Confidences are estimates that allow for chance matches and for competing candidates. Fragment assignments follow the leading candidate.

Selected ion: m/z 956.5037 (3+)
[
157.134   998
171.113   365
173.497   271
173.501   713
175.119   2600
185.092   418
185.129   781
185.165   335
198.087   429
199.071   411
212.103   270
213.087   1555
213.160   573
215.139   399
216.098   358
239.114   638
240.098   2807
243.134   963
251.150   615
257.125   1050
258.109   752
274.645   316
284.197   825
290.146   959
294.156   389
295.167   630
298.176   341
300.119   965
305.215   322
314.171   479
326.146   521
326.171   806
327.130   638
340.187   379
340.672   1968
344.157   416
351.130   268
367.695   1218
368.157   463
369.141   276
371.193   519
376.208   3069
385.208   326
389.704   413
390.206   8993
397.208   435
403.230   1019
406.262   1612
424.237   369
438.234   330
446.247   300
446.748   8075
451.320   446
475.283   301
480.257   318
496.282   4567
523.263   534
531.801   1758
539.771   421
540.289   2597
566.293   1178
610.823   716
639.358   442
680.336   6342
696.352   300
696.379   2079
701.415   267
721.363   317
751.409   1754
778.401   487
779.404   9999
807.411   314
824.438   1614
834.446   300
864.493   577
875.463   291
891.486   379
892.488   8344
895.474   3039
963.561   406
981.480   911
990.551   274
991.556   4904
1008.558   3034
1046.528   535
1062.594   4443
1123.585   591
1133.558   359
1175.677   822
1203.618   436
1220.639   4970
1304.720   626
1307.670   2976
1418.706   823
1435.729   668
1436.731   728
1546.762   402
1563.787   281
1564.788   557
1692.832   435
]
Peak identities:
int(AL-CO) 157.134
int(VA) 171.113
y1 175.119
int(SP) 185.092
int(AL) 185.129
int(VL-CO) 185.165
int(QS-H2O) 198.087
int(PD) 213.087
int(VL) 213.160
int(LE-CO) 215.139
int(QS) 216.098
int(EQ-H2O) 240.098
int(LE) 243.134
int(HL) 251.150
int(QQ) 257.125
int(EQ) 258.109
int(LVA) 284.197
y2 290.146
int(GVH) 294.156
int(SPD) 300.119
whole tag 305.215
int(ALE) 314.171
int(QQS-H2O) 326.146
int(PDI) 326.171
int(QQS) 344.157
int(LEQ) 371.193
int(PDIA) 397.208
y3 403.230
b1 406.262
y4-NH3 523.263
y4 540.289
b2 566.293
y11++ 610.823
y5 639.358
b3 680.336
y6 696.379
a4 751.409
b4 779.404
y7-NH3 807.411
y7 824.438
a5 864.493
b5-NH3 875.463
b5 892.488
y8 895.474
a6 963.561
y9-H2O 990.551
b6 991.556
y9 1008.558
b7 1062.594
y10 1123.585
b8 1175.677
y11-NH3 1203.618
y11 1220.639
b9 1304.720
y12 1307.670
y13-NH3 1418.706
y13 1435.729
y13 iso1 1436.731
y14-NH3 1546.762
y14 1563.787
y15 1692.832
Putative peptide: [+304.2071]-TC[+57.0215]NVLVALEQQSPDIAQGVHLDR, 99%
Modifications: a TMTpro tag on the N-terminus and carbamidomethylation on C2
Calculated mass: 2866.4932 Da
Explained intensity: 68%
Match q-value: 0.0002

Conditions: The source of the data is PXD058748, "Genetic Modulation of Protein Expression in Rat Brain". The analysed material came from Rattus norvegicus. Enzymatic digestion was performed using trypsin. The measurements used Orbitrap Fusion as the mass spectrometer and HCD for fragmentation.